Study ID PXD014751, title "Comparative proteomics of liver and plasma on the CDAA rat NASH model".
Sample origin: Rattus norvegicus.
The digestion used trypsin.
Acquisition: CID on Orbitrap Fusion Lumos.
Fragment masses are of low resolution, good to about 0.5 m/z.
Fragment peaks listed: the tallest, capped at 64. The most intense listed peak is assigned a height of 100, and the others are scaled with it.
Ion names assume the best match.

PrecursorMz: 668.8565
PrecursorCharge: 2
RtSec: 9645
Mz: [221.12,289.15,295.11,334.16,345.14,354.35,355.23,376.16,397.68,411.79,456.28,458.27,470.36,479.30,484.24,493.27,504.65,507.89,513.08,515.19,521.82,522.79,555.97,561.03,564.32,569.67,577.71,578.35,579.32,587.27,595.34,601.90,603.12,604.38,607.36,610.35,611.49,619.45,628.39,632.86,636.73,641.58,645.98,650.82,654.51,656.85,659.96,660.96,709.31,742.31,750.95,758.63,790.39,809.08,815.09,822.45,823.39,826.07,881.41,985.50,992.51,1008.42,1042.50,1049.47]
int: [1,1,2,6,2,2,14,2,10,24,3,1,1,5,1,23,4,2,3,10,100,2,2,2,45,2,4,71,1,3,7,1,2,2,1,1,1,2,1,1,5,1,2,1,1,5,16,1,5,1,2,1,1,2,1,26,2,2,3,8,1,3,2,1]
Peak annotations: 521.82 -> b7(2+), 578.35 -> b8(2+), 822.45 -> b5, 411.79 -> b5(2+), 493.27 -> b6(2+), 659.96 -> parent-H2O(2+), 355.23 -> b4(2+), 515.19 -> y4, 985.50 -> b6, 595.34 -> b3, 334.16 -> y3-H2O, 709.31 -> b4, 1042.50 -> b7, 823.39 -> b5 isotope
Proposed sequence: (+229.16)-DIHNIYGLY - confident, 99%
Calculated monoisotopic mass: 1335.7026 Da; Bond coverage: 6 of 8; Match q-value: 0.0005; Termini: one end was not made by the enzyme; Order not shown by the fragments: D1-H3